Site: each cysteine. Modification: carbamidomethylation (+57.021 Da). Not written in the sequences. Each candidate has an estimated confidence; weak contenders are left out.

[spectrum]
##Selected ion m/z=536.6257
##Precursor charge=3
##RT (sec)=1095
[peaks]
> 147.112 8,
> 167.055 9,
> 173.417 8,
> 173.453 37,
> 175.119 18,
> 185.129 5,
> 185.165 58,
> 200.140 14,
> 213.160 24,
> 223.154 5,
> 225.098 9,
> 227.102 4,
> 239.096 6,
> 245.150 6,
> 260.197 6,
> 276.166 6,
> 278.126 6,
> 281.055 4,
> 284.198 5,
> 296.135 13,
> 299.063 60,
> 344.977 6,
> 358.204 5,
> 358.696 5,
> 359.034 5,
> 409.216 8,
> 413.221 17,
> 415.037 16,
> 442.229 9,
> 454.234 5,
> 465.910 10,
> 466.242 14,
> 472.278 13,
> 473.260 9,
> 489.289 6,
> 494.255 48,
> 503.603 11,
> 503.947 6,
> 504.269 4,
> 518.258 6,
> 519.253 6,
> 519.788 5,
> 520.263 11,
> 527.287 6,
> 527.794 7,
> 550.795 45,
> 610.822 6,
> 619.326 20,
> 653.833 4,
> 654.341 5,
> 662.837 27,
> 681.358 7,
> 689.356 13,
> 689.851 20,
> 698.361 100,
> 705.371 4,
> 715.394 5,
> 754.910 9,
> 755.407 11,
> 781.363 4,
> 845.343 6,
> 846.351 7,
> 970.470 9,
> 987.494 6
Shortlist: {"VIASHIGTNPETGRR": 0.99}
Modified residues: none
Elemental formula: C67H114N24O22
Calculated mass: 1606.8540 Da
Intensity explained: 61%
Bonds covered: 10 of 14
Organism: Fusobacterium nucleatum
Measured neutral mass: 1606.855 Da
Stretches of unproven order: G7-N9, P10-E11, G13-R14
Peaks accounted for: 175.119: y1, 185.129: IA internal, 185.165: a2, 213.160: b2, 225.098: SH internal, 227.102: PE internal, 245.150: y4 2+, 278.126: ASH-H2O internal, 284.198: b3, 296.135: ASH internal, 442.229: y12 3+, 465.910: y13 3+, 466.242: y13 3+ isotope, 489.289: y4, 494.255: y9 2+, 503.603: y14 3+, 550.795: y10 2+, 610.822: b12 2+, 619.326: y11 2+, 653.833: y12-H2O 2+, 662.837: y12 2+, 689.356: y13-H2O 2+, 689.851: y13-NH3 2+, 698.361: y13 2+, 715.394: y6, 754.910: y14 2+, 755.407: y14 2+ isotope, 970.470: y9-NH3, 987.494: y9

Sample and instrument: Species of origin: Fusobacterium nucleatum subsp. nucleatum ATCC 23726. Sample details: strain: ATCC 23726. Digestion protease: trypsin. The peptide ions were fragmented by HCD; the mass spectrometer was Orbitrap Fusion.